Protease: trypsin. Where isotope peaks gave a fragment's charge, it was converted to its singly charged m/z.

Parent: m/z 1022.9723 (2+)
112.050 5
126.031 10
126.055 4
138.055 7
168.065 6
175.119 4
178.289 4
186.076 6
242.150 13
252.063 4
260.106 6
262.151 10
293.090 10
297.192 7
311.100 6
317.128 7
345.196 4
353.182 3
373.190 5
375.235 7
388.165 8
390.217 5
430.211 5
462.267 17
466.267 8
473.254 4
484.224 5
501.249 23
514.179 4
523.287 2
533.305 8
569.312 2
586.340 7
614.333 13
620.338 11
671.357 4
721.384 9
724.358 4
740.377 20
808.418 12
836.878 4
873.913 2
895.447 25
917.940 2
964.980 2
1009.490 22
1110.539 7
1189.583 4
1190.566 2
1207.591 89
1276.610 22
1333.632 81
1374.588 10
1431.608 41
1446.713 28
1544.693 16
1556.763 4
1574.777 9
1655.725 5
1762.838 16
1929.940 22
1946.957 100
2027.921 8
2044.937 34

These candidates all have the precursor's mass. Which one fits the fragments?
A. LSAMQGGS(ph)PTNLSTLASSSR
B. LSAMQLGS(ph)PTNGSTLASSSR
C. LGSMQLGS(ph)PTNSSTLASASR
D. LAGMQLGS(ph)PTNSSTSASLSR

Selected: D, LAGMQLGS(ph)PTNSSTSASLSR.

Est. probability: 0.99
Peak annotations:
175.119 → y1
262.151 → y2
375.235 → y3
462.267 → y4
533.305 → y5
620.338 → y6
721.384 → y7
808.418 → y8
895.447 → y9
1009.490 → y10
1110.539 → y11
1207.591 → y12
1374.588 → y13
1431.608 → y14
1544.693 → y15
836.878 → y16++
242.150 → b3
373.190 → b4
501.249 → b5
614.333 → b6
671.357 → b7
1189.583 → y12-H2O
1190.566 → y12-NH3
1276.610 → y13-H3PO4
1333.632 → y14-H3PO4
1446.713 → y15-H3PO4
1574.777 → y16-H3PO4
1655.725 → y16-NH3
1762.838 → y18-H3PO4
484.224 → b5-NH3
740.377 → b8-H3PO4
345.196 → a4
473.254 → a5
586.340 → a6
2044.937 → parent
260.106 → internal-MQ
317.128 → internal-GMQ
388.165 → internal-AGMQ
430.211 → internal-GMQL